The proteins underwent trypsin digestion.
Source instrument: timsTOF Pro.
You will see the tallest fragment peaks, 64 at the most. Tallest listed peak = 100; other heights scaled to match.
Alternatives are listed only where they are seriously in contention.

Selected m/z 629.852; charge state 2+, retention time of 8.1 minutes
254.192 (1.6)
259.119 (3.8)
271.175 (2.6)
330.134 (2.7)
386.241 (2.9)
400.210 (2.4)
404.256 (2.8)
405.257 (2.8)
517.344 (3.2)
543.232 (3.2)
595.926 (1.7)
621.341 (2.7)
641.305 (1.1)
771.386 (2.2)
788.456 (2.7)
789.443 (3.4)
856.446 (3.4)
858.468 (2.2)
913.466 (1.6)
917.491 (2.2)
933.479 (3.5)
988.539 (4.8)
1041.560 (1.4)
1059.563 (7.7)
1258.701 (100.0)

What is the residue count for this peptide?
12 residues long.

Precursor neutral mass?
With 1.00728 as the proton mass, (m/z − 1.00728) × 2 = 1257.689 Da.

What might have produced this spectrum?
AKAAEEAALKEK
Conf.: 99%

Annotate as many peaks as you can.
404.256 is y3 | 517.344 is y4 | 788.456 is y7 | 917.491 is y8 | 988.539 is y9 | 1059.563 is y10 | 271.175 is b3 | 386.241 is y3-H2O | 1041.560 is y10-H2O | 621.341 is p-NH3++ | 1258.701 is p